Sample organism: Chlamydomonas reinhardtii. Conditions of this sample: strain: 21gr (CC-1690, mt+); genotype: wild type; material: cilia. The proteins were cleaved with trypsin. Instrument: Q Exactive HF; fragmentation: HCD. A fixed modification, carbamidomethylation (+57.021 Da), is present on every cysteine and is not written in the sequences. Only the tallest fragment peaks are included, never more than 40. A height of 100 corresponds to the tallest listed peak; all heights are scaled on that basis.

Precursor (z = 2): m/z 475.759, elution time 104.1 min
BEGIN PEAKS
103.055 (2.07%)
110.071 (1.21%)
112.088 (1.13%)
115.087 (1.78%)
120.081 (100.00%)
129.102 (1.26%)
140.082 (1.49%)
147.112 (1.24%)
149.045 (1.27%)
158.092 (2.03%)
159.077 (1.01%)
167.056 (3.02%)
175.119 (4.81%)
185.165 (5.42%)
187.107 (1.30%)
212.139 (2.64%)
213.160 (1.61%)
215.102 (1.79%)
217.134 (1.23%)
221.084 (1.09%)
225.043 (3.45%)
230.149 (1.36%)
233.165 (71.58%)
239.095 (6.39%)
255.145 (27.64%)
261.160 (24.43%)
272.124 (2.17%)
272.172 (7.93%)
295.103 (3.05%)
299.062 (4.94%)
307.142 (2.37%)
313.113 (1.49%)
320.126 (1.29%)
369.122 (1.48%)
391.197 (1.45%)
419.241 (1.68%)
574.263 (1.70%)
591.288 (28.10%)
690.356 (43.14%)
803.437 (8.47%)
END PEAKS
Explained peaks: 175.119 y1, 272.172 y2, 419.241 y3, 591.288 y5, 690.356 y6, 803.437 y7, 261.160 b2, 158.092 y1-NH3, 255.145 y2-NH3, 574.263 y5-NH3, 233.165 a2, 185.165 int(LV-CO), 187.107 int(VD-CO), 213.160 int(LV), 215.102 int(VD), 272.124 int(VDG), 320.126 int(DGF), 112.088 imm. R-NH3, 120.081 imm. F
Peptide candidates: {"FLVDGFPR": "99%"}
Modifications: none
Formula: C46H67N11O11
Calculated mass: 949.5022 Da
Backbone bonds with an ion: 6 of 7
Species: Chlamydomonas reinhardtii
Observed mass: 949.503 Da
Residues the ladder does not order: D4-G5